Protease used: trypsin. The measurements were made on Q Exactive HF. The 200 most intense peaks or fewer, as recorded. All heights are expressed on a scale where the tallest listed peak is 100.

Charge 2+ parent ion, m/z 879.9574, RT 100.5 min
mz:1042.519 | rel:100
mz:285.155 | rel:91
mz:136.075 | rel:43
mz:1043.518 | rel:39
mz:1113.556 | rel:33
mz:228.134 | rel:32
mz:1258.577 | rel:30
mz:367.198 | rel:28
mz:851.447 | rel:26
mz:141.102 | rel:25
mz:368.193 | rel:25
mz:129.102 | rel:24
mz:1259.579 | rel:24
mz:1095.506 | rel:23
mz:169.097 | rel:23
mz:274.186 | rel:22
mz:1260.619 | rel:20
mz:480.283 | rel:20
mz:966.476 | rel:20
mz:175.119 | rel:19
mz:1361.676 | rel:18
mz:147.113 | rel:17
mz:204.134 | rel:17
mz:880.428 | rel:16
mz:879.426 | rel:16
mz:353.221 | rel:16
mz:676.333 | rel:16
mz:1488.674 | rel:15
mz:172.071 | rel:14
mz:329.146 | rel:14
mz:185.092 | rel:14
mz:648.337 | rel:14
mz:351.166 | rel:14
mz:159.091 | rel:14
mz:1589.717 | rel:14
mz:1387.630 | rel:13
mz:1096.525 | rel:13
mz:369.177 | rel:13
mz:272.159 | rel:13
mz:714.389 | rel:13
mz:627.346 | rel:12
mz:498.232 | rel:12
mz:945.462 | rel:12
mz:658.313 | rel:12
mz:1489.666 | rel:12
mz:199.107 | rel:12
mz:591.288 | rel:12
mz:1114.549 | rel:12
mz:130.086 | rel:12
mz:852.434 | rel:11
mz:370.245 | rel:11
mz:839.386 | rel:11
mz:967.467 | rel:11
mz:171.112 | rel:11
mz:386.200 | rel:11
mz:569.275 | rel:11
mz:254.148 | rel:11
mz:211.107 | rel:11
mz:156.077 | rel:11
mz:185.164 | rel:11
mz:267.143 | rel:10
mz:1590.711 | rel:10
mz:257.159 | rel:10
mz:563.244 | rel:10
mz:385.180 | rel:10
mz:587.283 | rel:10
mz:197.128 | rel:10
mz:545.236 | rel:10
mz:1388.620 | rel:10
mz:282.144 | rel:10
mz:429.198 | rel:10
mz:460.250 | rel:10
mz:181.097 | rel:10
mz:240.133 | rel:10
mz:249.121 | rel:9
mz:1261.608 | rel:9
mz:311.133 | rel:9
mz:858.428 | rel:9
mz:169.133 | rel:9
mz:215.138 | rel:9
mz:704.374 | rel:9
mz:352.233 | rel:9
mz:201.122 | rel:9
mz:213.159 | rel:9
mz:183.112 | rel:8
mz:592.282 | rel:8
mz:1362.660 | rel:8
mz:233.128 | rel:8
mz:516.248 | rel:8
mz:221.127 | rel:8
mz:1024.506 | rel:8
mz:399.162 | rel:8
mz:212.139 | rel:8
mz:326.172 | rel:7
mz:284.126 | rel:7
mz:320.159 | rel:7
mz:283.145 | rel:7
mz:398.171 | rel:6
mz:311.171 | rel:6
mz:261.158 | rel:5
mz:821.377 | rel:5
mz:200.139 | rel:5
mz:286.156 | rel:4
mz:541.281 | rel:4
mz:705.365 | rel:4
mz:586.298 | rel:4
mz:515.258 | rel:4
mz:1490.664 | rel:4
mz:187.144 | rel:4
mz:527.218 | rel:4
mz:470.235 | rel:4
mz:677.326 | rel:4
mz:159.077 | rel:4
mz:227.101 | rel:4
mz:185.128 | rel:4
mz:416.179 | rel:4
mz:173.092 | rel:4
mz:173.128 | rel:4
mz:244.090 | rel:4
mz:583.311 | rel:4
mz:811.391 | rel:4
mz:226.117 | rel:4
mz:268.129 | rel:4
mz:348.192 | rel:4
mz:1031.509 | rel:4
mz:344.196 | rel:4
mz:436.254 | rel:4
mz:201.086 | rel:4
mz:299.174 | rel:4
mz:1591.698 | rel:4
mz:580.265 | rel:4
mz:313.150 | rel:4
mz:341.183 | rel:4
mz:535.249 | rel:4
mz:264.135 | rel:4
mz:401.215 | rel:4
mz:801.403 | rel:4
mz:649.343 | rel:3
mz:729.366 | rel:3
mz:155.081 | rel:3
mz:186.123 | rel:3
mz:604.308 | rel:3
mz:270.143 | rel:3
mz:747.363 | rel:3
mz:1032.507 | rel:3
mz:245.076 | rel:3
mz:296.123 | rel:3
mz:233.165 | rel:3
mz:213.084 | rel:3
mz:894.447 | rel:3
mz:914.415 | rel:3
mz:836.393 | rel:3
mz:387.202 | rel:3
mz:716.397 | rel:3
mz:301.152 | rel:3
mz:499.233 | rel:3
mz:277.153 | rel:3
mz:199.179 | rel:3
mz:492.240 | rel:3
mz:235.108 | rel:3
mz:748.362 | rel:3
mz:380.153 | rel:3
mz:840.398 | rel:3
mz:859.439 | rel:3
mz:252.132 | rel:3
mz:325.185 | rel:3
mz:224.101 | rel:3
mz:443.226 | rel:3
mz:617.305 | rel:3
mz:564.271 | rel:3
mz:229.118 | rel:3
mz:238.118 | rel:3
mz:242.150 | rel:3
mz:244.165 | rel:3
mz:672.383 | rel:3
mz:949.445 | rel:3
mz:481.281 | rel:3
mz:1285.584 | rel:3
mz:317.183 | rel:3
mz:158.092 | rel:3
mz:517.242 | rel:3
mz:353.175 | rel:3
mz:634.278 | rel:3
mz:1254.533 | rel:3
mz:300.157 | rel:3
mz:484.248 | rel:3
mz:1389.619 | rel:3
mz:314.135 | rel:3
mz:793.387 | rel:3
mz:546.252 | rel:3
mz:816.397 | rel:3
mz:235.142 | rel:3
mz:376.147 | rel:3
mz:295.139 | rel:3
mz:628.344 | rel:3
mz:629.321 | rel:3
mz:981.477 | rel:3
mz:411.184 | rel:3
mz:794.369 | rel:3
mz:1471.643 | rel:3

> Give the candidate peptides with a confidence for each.
INGLTFAPSGSSFLYGK 99%

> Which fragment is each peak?
1042.52 = y10; 285.16 = b3; 136.08 = immonium Y; 1043.52 = y10 M+1; 1113.56 = y11; 228.13 = b2; 367.20 = y3; 129.10 = y1-H2O; 1260.62 = y12; 480.28 = y4; 1361.68 = y13; 147.11 = y1; 204.13 = y2; 329.15 = internal PSGS; 1096.53 = y11-NH3; 272.16 = internal GLT; 714.39 = y6; 627.35 = y5; 945.46 = y9; 130.09 = y1-NH3; 386.20 = internal NGLT; 254.15 = internal GLT-H2O; 211.11 = b2-NH3; 267.14 = b3-H2O; 257.16 = a3; 563.24 = internal PSGSSF; 858.43 = y8; 1024.51 = y10-H2O; 320.16 = internal TFA; 200.14 = a2; 286.16 = b3 M+1; 416.18 = internal PSGSS; 268.13 = b3-NH3; 348.19 = internal SFL; 313.15 = internal APSG; 801.40 = y7; 729.37 = y14-NH3^2+; 186.12 = y2-H2O; 387.20 = internal NGLT M+1; 859.44 = y8 M+1; 481.28 = y4 M+1; 628.34 = y5 M+1; 629.32 = b6-NH3

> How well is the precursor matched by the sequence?
Error +0.8 ppm vs. calculated m/z 879.9567.

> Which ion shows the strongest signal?
It is y10 at m/z 1042.519: the last 10 residues (PSGSSFLYGK), charge 1+.

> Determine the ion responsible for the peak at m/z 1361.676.
At m/z 1361.676 the ion is y13, which denotes the last 13 residues (TFAPSGSSFLYGK), charge 1+.

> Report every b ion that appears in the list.
b2 and b3.